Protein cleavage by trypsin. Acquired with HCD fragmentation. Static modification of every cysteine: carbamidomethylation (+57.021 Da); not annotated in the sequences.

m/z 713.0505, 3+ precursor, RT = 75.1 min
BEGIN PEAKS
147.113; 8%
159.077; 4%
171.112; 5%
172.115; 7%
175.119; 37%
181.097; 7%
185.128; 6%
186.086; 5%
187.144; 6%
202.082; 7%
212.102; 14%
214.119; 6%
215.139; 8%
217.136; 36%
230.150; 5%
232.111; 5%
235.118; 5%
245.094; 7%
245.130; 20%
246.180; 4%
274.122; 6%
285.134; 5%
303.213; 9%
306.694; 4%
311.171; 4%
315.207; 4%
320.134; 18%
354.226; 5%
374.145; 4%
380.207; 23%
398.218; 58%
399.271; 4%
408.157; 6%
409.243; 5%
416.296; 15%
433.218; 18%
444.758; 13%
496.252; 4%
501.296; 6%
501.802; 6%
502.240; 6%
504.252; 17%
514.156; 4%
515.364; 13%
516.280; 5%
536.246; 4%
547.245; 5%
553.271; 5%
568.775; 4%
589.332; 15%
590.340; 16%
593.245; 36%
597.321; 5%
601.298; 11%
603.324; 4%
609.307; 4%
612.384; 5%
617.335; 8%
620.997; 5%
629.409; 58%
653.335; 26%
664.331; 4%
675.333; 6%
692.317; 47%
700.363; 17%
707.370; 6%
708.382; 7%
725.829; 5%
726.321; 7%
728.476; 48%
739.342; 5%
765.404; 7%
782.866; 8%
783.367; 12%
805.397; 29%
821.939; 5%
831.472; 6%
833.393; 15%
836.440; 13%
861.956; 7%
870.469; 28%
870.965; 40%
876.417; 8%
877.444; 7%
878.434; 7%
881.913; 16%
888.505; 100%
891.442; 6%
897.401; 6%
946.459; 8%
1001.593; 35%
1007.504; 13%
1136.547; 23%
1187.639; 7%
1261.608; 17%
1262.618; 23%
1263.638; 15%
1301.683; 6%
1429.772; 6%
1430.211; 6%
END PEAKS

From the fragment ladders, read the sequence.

Taking the precursor at m/z 713.0505 with its charge of 3+, we get a neutral mass of 2136.130 Da.

Starting from water plus a proton (19.018), the y series reads from the C-terminus:
y1 175.119: +156.101 = R
y2 303.213: +128.094 = K
y3 416.296: +113.083 = L/I
y4 515.364: +99.068 = V
y5 629.409: +114.045 = N
y6 728.476: +99.067 = V
y7 888.505: +160.029 = C(+57.02)
y8 1001.593: +113.088 = L/I
y? 1301.683: +300.090 = a gap, left open
Intact peptide (MH+) less the final y ion: 835.45 = a gap, left open

In the b series, reading runs from the N-terminus and begins at a proton (1.007):
b? 398.218: +397.211 = a gap, left open
b? 609.307: +211.089 = tentatively N + P, order unknown
b? 708.382: +99.075 = V
b? 765.404: +57.022 = G
b? 836.440: +71.036 = A
b? 1007.504: +171.064 = tentatively G + N, order unknown
b? 1136.547: +129.043 = E

So far the sequence reads <397.211><211.089>VGA<171.064>ELCVNVLKR, with masses in place of the unread parts. L is written for L/I.

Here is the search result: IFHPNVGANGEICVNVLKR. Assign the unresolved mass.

The gap of 397.211 is IFH, calculated 397.211.
The gap of 211.089 is PN, calculated 211.096.
The gap of 171.064 is NG, calculated 171.064.
Its calculated mass is 2136.126 Da, and the precursor gives 2136.130.

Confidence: 0.99
Peak labels:
ion	m/z
y1	175.12
y2	303.21
y3	416.30
y4	515.36
y5	629.41
y5++	315.21
y6	728.48
y7	888.51
y7++	444.76
y8	1001.59
y8++	501.30
y11	1301.68
y13	1429.77
y15++	821.94
y16++	870.47
b3	398.22
b5	609.31
b6	708.38
b7	765.40
b8	836.44
b10	1007.50
b10++	504.25
b11	1136.55
b11++	568.78
y3-NH3	399.27
y5-NH3	612.38
y5-NH3++	306.69
y16-NH3++	861.96
b3-H2O	380.21
precursor-NH3+++	707.37
int AN	186.09
int PN	212.10
int NV	214.12
int HP	235.12
int IC	274.12
int FH	285.13
int PNV	311.17
int CVN	374.15
int PNVGAN	553.27
y8++ isotope	501.80
y16++ isotope	870.97